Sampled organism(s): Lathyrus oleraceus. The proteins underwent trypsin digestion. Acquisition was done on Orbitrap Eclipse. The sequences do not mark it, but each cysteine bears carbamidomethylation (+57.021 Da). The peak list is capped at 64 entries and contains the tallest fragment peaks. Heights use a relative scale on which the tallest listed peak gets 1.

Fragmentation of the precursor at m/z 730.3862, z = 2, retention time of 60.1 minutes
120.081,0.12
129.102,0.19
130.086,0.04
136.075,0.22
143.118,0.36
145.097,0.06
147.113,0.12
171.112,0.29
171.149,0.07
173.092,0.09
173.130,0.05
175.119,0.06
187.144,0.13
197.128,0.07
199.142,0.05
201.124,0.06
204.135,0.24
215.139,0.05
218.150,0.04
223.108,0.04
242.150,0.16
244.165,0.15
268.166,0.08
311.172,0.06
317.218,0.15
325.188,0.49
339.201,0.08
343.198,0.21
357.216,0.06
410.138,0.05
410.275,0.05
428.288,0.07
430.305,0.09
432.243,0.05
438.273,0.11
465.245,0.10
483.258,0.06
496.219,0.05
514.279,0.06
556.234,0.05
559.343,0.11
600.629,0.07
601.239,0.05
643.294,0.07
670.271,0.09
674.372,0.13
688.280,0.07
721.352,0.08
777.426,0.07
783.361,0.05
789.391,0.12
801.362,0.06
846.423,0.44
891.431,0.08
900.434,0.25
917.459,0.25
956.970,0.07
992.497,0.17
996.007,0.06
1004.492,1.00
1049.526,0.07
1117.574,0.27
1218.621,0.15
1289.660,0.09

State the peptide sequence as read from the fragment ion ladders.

Precursor at m/z 730.3862 and 2+, hence neutral mass 1458.758 Da.

y ions: C-terminus first, starting mass water plus a proton (19.018):
y1 147.113: +128.095 = K
y2 204.135: +57.022 = G
y3 317.218: +113.083 = L/I
y4 430.305: +113.087 = L/I
y5 559.343: +129.038 = E
y6 674.372: +115.029 = D
y8 846.423: +172.051 = a gap that fits D + G (order open)
y9 917.459: +71.036 = A
y10 1004.492: +87.033 = S
y11 1117.574: +113.082 = L/I
y12 1218.621: +101.047 = T
y13 1289.660: +71.039 = A
Spacing between the final y ion and MH+: 170.11 = a gap that fits A + V, or G + L/I (order open)

b series, read from the N-terminus, beginning at a proton (1.007):
b2 171.112: +170.105 = a gap that fits A + V, or G + L/I (order open)
b3 242.150: +71.038 = A
b4 343.198: +101.048 = T

Reading, N- to C-terminus: [gap 170.105]ATLSA[gap 172.051]DELLGK (unresolved stretches are given as masses). I and L are not distinguished.

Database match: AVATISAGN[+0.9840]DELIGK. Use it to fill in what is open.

170.105 = AV (calculated 170.106)
172.051 = GN[+0.9840] (calculated 172.048)
The whole peptide comes to 1458.757 Da, against 1458.758 measured.

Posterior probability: 0.98
Peak labels: [(129.102, "y1-H2O"), (130.086, "y1-NH3"), (143.118, "a2"), (145.097, "internal AT-CO"), (147.113, "y1"), (171.112, "b2"), (173.092, "internal AT"), (173.130, "internal IS-CO"), (187.144, "internal TI-CO"), (197.128, "internal TI-H2O"), (201.124, "internal IS"), (204.135, "y2"), (215.139, "internal TI"), (242.150, "b3"), (317.218, "y3"), (325.188, "b4-H2O"), (343.198, "b4"), (430.305, "y4"), (438.273, "b5-H2O"), (559.343, "y5"), (674.372, "y6"), (846.423, "y8"), (900.434, "y9-NH3"), (917.459, "y9"), (1004.492, "y10"), (1117.574, "y11"), (1218.621, "y12"), (1289.660, "y13")]